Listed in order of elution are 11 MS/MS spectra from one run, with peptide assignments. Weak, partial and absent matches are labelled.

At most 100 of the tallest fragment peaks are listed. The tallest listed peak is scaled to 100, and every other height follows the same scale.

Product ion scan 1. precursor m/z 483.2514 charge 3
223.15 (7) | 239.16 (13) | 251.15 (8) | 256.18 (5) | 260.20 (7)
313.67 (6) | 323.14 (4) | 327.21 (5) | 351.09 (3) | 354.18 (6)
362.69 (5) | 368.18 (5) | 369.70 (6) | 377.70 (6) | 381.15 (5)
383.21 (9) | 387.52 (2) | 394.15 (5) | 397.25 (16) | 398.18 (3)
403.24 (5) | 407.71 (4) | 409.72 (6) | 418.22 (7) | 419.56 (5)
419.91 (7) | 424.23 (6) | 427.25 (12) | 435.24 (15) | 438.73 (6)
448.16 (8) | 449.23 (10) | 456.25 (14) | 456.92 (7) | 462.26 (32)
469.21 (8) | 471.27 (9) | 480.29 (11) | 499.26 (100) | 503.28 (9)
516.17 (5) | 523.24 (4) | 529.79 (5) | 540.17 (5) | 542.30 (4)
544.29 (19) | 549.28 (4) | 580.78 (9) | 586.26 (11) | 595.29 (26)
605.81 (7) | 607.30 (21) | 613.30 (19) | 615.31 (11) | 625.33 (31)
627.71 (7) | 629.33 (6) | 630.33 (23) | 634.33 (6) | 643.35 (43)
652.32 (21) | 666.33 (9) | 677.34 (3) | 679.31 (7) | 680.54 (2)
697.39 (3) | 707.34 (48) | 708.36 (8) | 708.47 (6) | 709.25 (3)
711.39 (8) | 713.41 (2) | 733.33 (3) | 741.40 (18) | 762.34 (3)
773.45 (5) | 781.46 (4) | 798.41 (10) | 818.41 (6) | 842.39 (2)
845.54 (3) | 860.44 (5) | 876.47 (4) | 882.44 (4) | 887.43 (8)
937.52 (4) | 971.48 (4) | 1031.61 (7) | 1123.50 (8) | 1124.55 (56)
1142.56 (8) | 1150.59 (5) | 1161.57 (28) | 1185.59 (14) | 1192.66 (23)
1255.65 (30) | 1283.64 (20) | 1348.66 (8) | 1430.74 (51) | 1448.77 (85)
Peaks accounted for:
260.20 → y2 +LK
397.25 → y3 +H
544.29 → y4 +M(ox)
707.34 → y5 +Y
354.18 → y5 2+
418.22 → y6 2+ +K
1348.66 → y11
327.21 → b3 +VRA
499.26 → b5 +GD
613.30 → b6 +N
741.40 → b7 +K
480.29 → y4-CH4SO
643.35 → y5-CH4SO
818.41 → y6-NH3
409.72 → y6-NH3 2+
666.33 → y11-NH3 2+
595.29 → b6-H2O
362.69 → b7-NH3 2+
887.43 → b8-NH3
1124.55 → b10-CH4SO
586.26 → b10-NH3 2+
1283.64 → b11-H2O
398.18 → internal M(ox)HL
448.16 → internal YM(ox)H
Best hit: VRAGDNKYM(ox)HLK (0.99)
Modified residues: oxidation on M9
Elemental formula: C62H102N20O18S
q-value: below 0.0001

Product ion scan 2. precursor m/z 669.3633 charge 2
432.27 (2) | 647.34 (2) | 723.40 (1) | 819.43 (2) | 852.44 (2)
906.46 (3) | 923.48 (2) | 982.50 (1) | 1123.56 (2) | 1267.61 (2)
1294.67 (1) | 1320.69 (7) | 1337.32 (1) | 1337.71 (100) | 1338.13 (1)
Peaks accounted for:
906.46 → b8
1337.71 → precursor
Best hit: RVTAYTVDVTGR (0.60)

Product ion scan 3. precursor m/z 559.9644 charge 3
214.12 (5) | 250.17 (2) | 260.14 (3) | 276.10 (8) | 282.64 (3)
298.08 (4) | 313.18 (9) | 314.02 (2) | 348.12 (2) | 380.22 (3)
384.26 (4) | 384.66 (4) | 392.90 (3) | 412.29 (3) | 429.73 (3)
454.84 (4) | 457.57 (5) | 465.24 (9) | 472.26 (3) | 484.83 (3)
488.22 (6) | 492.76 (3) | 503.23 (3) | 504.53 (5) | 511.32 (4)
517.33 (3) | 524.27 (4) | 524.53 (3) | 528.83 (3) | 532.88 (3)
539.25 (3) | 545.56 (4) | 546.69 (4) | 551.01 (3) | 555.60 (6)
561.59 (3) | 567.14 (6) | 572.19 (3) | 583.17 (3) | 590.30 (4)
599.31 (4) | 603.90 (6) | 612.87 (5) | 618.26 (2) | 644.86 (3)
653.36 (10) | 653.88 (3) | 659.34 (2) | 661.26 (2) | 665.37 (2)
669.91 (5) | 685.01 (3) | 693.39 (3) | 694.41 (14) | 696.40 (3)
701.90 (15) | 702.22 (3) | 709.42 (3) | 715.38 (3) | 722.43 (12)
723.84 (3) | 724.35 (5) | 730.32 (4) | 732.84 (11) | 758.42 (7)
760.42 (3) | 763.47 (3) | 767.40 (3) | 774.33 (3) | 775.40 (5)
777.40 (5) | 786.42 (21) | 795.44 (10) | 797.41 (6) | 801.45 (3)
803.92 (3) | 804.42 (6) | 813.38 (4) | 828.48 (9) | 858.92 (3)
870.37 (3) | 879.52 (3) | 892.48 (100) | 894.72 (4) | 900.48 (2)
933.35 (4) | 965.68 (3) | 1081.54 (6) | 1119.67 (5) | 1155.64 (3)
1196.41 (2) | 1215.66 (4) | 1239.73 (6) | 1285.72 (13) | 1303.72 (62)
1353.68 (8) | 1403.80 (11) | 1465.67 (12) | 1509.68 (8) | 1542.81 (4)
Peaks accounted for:
795.44 → y7
892.48 → y8 +P
1303.72 → y12
701.90 → y13 2+ +V
803.92 → y15 2+ +GM(ox)
276.10 → b3 +AGM(ox)
786.42 → b8
492.76 → b10 2+ +PT
659.34 → b13 2+ +SM(ox)V
828.48 → y8-CH4SO
1239.73 → y12-CH4SO
1285.72 → y12-H2O
693.39 → y13-NH3 2+
758.42 → a8
Best hit: AGM(ox)VPSKVPTSM(ox)VLTK (0.90)
Modified residues: oxidation on M3 and oxidation on M12
Elemental formula: C72H128N18O23S2
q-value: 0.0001

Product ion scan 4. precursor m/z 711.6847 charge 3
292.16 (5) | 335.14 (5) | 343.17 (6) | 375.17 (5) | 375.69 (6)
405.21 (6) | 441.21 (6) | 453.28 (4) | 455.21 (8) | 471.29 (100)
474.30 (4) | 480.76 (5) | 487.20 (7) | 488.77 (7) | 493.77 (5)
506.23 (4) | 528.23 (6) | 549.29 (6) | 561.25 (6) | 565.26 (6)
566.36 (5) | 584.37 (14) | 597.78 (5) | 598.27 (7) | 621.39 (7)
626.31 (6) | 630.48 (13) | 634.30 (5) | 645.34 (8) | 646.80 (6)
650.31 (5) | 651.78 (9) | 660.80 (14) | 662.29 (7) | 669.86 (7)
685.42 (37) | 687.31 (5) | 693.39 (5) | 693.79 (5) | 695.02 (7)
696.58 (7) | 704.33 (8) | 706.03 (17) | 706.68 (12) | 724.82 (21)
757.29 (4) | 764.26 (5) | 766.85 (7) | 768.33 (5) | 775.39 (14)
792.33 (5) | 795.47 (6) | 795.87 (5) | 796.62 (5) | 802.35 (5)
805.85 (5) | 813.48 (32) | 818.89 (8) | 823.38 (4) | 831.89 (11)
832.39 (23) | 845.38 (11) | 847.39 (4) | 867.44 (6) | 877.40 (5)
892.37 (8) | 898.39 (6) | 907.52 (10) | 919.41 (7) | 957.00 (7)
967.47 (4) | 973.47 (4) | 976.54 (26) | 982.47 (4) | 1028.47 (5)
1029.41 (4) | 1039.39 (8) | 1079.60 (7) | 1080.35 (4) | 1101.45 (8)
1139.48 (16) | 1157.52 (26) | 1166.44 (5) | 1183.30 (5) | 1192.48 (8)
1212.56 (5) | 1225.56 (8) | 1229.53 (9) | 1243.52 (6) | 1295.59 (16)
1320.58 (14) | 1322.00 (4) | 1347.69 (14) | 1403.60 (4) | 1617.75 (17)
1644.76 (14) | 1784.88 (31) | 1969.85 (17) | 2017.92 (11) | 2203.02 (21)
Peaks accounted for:
471.29 → y4
584.37 → y5 +I
685.42 → y6 +T
813.48 → y7 +Q
976.54 → y8 +Y
488.77 → y8 2+
645.34 → y11 2+ +PSE
795.87 → y14 2+ +DEG
1784.88 → y16 +PP
957.00 → y17 2+ +K
1028.47 → b10
1157.52 → b11 +E
1320.58 → b12 +Y
660.80 → b12 2+
724.82 → b13 2+ +Q
831.89 → b15 2+ +TI
453.28 → y4-H2O
795.47 → y7-H2O
506.23 → b10-NH3 2+
1139.48 → b11-H2O
651.78 → b12-H2O 2+
1644.76 → b15-H2O
823.38 → b15-NH3 2+
292.16 → internal YK
Best hit: GYKPPDEGPSEYQTIPLNK (0.99)
Modified residues: none
Elemental formula: C96H145N23O32
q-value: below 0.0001

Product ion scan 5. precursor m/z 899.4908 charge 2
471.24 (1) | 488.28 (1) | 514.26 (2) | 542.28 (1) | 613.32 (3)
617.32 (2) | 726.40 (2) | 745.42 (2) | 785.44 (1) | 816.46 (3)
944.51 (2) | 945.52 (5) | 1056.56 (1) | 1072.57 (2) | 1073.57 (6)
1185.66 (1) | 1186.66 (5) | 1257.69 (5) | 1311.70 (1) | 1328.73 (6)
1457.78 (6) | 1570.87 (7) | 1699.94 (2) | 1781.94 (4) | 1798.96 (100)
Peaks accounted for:
488.28 → y4
617.32 → y5 +E
745.42 → y6 +K
816.46 → y7 +A
944.51 → y8 +Q
1072.57 → y9 +Q
1185.66 → y10 +L
785.44 → y14 2+
471.24 → b4
542.28 → b5 +A
613.32 → b6 +A
726.40 → b7 +L
Best hit: VELEAALQQAKEELAR (0.90)
Modified residues: none
Elemental formula: C77H132N22O27
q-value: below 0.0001

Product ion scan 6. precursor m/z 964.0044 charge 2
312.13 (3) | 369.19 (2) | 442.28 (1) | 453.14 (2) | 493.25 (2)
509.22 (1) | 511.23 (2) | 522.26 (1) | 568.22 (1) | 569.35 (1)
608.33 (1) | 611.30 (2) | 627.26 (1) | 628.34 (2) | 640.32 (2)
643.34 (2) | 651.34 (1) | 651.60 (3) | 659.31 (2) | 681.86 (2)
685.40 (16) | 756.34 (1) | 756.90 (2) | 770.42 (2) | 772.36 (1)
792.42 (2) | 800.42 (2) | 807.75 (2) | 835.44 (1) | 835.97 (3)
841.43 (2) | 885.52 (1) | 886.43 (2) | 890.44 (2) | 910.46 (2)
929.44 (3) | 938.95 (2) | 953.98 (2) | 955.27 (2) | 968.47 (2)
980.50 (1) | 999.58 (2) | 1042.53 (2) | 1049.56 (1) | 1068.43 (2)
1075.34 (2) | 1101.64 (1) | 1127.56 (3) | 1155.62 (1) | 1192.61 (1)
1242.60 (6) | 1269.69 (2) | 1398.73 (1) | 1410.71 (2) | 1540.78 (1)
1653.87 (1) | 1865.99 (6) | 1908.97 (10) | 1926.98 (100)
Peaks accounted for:
685.40 → y6
800.42 → y7 +D
1042.53 → y9 +LE
1155.62 → y10 +L
1269.69 → y11 +N
1398.73 → y12 +E
835.44 → y15 2+ +ASL
772.36 → b7
1127.56 → b10 +LLE
1242.60 → b11 +D
442.28 → y4-NH3
640.32 → b6-H2O
1926.98 → precursor
Best hit: WAASLENLLEDPEGVKR (0.90)
Modified residues: none
Elemental formula: C85H135N23O28
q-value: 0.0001

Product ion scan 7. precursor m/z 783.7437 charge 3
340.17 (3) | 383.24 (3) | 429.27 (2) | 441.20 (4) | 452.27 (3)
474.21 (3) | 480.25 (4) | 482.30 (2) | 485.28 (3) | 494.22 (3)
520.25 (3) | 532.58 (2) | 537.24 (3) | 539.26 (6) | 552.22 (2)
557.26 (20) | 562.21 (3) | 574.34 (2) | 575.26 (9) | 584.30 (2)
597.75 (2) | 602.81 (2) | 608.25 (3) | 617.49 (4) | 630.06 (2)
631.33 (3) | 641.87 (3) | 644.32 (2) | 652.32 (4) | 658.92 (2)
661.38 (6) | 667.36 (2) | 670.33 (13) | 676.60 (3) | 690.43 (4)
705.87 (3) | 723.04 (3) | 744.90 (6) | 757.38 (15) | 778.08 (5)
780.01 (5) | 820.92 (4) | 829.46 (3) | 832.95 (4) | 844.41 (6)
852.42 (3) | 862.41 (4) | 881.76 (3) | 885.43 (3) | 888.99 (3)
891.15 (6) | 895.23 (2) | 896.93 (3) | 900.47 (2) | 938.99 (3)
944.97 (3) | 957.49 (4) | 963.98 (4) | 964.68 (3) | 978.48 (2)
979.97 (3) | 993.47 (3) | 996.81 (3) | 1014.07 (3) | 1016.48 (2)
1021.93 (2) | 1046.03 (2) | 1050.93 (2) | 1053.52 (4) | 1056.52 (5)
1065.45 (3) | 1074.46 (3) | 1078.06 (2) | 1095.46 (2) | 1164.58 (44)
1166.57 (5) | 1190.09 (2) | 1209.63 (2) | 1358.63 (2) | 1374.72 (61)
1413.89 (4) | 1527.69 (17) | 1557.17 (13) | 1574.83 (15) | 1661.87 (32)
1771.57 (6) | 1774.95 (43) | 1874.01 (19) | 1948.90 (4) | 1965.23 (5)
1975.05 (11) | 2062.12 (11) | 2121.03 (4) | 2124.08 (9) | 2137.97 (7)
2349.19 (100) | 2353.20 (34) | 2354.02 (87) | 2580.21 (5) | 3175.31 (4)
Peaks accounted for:
1164.58 → y11
1374.72 → y13 +PL
1574.83 → y15 +SI
1661.87 → y16 +S
1774.95 → y17 +L
1874.01 → y18 +V
1975.05 → y19 +T
2062.12 → y20 +S
575.26 → b6
862.41 → b9 +LSS
557.26 → b6-H2O
670.33 → b7-H2O
757.38 → b8-H2O
844.41 → b9-H2O
957.49 → b10-H2O
778.08 → precursor-NH3 3+
2349.19 → precursor
562.21 → internal PSDDF
Best hit: TGESTVLSSIPLPSDDFKGTGIK (0.90)
Modified residues: none
Elemental formula: C103H169N25O37
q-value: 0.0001

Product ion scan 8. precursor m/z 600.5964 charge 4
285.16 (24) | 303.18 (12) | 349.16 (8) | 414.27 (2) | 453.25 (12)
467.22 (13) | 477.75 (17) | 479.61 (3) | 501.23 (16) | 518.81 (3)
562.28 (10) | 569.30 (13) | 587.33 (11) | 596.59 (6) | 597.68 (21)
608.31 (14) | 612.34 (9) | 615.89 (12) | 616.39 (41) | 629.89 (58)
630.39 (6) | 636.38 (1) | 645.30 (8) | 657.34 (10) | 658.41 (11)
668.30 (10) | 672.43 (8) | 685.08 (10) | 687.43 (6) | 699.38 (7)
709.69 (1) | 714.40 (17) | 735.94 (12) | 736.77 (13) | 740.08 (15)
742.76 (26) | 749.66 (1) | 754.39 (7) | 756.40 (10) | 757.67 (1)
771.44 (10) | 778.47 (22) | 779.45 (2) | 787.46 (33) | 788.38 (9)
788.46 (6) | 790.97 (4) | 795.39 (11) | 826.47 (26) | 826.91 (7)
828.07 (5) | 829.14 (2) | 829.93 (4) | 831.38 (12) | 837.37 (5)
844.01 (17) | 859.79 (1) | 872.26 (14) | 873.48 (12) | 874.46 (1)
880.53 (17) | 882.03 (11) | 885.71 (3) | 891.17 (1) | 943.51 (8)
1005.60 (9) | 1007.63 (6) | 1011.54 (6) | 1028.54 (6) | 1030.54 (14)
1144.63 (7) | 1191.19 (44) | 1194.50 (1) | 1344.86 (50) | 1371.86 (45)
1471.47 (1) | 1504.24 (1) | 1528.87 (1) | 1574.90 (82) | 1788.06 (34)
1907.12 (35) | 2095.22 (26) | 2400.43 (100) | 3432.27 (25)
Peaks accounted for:
612.34 → y5
826.47 → y7 +LT
1028.54 → y9 +SD
285.16 → b6 2+
779.45 → b8 +PI
629.89 → b12 2+
1371.86 → b13 +L
787.46 → b15 2+ +SD
844.01 → b16 2+ +L
1788.06 → b17 +T
1907.12 → b18-H2O
467.22 → internal DLTH
Best hit: RQGGLGPIRIPLLSDLTHQISK (0.90)
Modified residues: none
Elemental formula: C106H183N33O30
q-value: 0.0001

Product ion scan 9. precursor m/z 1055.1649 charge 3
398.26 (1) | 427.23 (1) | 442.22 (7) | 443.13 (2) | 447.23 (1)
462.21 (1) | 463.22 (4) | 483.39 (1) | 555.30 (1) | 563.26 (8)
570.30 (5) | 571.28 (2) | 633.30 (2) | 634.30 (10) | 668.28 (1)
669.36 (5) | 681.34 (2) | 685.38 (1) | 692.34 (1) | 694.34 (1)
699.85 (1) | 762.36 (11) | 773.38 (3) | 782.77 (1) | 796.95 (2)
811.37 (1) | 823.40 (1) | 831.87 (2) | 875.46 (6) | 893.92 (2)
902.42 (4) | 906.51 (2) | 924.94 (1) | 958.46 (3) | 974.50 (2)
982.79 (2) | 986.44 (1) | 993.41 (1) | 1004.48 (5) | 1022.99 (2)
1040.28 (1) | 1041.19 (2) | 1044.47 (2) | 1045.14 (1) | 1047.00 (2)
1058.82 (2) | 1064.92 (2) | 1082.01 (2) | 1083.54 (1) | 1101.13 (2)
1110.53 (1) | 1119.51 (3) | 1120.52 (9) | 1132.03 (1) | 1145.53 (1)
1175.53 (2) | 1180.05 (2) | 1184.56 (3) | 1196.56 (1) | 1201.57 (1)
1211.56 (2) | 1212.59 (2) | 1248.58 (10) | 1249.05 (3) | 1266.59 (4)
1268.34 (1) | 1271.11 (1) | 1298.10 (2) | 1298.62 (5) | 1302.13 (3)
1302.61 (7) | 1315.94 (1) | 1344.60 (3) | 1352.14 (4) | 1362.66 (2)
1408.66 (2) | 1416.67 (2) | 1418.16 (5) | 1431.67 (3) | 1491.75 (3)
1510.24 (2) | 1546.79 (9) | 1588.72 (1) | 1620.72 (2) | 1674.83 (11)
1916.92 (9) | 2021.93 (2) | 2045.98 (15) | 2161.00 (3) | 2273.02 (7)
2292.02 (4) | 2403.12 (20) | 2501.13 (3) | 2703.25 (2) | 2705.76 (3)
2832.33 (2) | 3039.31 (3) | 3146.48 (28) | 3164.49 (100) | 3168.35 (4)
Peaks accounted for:
462.21 → y4
563.26 → y5 +T
634.30 → y6 +A
762.36 → y7 +Q
875.46 → y8 +L
1004.48 → y9 +E
1119.51 → y10 +D
570.30 → b5
669.36 → b6 +V
1431.67 → b12
958.46 → b16 2+
1022.99 → b17 2+ +E
1201.57 → b20 2+ +DEL
1344.60 → y12-NH3
1110.53 → y19-NH3 2+
2832.33 → y24-H2O
1416.67 → y24-H2O 2+
1184.56 → b10-H2O
Best hit: ALEQQVEEM(ox)KTQLEELEDELQATEDAK (0.90)
Modified residues: oxidation on M9
Elemental formula: C131H215N33O55S
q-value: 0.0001

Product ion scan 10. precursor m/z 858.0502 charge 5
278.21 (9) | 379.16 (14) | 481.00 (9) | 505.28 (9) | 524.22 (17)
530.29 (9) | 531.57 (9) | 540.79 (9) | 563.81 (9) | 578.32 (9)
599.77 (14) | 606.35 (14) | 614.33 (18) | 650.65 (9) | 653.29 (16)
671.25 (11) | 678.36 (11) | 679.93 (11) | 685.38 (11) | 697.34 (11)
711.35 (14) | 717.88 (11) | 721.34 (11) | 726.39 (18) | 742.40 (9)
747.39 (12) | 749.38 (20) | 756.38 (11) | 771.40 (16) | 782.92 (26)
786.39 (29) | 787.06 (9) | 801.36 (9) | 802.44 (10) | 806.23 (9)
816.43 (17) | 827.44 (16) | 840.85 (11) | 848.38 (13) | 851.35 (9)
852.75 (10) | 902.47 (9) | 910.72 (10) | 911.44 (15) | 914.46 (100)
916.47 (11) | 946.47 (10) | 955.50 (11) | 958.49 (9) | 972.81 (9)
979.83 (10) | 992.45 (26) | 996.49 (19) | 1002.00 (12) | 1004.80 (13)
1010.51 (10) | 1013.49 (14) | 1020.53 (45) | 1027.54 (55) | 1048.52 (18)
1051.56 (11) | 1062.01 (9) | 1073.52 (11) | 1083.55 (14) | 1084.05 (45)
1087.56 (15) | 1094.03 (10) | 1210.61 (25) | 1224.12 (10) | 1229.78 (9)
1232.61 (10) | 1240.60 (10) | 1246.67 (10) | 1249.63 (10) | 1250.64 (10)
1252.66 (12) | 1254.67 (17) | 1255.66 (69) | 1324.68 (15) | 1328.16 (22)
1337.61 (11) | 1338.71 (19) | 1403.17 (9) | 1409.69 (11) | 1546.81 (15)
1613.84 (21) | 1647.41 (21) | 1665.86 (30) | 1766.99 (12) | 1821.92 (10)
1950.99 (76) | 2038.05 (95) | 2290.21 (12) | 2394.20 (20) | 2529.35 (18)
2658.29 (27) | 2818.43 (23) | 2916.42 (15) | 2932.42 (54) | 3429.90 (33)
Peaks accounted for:
1210.61 → y11
782.92 → y14 2+ +QLL
1665.86 → y15 +T
1950.99 → y18 +GEV
2038.05 → y19 +S
1083.55 → y20 2+ +Q
1328.16 → y24 2+
2818.43 → y25 +Y
1409.69 → y25 2+
786.39 → b8
914.46 → b9 +Q
1027.54 → b10 +I
563.81 → b11 2+ +V
1254.67 → b13 +GA
678.36 → b14 2+ +T
816.43 → b16 2+ +IY
1546.81 → y14-H2O
1051.56 → y20-CH4SO 2+
1010.51 → b10-NH3
505.28 → b10-H2O 2+
1338.71 → b14-NH3
726.39 → b15-NH3 2+
1613.84 → b16-H2O
Best hit: TGVVKEGDQIVGATIYFDNLQSGEVTQLLNTM(ox)GHHTVGLK (0.90)
Modified residues: oxidation on M32
Elemental formula: C187H301N51O62S
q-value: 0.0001

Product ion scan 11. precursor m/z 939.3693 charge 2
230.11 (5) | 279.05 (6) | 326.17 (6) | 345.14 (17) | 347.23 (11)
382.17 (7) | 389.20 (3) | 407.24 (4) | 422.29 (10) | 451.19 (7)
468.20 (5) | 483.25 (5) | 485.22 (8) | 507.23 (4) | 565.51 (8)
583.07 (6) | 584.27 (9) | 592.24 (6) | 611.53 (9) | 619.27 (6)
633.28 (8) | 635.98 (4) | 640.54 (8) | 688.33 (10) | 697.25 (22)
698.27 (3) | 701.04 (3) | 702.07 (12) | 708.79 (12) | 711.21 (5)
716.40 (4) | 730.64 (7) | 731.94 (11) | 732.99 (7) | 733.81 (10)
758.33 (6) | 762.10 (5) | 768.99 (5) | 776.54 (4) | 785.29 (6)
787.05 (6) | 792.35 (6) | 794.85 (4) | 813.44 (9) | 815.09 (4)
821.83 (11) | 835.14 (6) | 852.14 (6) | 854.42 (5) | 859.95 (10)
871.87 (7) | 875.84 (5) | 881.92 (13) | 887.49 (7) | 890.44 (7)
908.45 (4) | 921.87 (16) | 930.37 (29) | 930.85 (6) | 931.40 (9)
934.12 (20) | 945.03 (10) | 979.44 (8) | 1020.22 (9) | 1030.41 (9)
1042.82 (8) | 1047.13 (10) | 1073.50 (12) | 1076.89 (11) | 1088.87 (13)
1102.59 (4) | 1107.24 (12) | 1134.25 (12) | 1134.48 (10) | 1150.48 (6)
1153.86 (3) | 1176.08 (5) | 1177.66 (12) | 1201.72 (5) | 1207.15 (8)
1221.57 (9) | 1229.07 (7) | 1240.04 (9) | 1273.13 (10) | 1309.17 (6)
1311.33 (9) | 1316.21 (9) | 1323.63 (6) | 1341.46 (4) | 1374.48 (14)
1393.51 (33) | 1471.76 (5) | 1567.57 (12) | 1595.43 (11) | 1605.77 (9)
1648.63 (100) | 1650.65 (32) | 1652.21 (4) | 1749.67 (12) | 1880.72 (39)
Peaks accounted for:
1648.63 → y15
1749.67 → y16 +T
230.11 → b2 +QT
345.14 → b3 +D
758.33 → y6-H2O
930.37 → precursor-H2O 2+
Best hit: QTDDLGDNDGAEDEDIR (0.60)

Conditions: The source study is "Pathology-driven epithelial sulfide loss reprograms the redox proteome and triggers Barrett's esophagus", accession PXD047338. The sample was prepared from Homo sapiens. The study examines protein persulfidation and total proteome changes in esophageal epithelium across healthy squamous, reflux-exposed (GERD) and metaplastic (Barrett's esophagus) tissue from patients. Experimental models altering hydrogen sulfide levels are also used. Experimental condition: material: esophageal biopsy. Proteins were proteolysed with trypsin. Instrument for these spectra: timsTOF Pro 2.